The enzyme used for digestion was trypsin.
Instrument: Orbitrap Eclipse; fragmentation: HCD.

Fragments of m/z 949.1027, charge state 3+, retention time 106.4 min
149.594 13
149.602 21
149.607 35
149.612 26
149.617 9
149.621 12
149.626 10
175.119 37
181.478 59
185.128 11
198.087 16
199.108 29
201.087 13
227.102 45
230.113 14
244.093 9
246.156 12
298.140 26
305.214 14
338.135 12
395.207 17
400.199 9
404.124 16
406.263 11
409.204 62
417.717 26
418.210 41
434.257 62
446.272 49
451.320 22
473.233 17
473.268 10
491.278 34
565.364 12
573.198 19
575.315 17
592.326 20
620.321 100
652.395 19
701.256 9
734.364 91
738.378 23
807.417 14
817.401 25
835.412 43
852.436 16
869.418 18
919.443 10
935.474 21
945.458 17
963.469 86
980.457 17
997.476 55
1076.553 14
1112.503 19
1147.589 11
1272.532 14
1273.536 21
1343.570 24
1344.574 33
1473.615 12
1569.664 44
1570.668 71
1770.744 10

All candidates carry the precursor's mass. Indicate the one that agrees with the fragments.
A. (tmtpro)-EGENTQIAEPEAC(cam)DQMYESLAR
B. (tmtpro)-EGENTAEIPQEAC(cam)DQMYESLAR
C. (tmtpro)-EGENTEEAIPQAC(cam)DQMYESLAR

Best fit: A

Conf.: near certain, 99%
Explained peaks:
175.119: y1
185.128: int IA
199.108: int EP-CO
201.087: int AE
227.102: int EP
230.113: int TQ
244.093: int EN
246.156: y2
298.140: int AEP
305.214: whole tag
404.124: int C(cam)DQ
406.263: a1
434.257: b1
446.272: y4
473.268: b2-H2O
491.278: b2
573.198: int PEAC(cam)D
575.315: y5
592.326: a3
620.321: b3
701.256: int PEAC(cam)DQ
734.364: b4
738.378: y6
807.417: a5
817.401: b5-H2O
835.412: b5
869.418: y7
935.474: a6
945.458: b6-H2O
963.469: b6
980.457: y8-NH3
997.476: y8
1076.553: b7
1112.503: y9
1147.589: b8
1272.532: y10
1273.536: y10 13C
1343.570: y11
1344.574: y11 13C
1569.664: y13
1570.668: y13 13C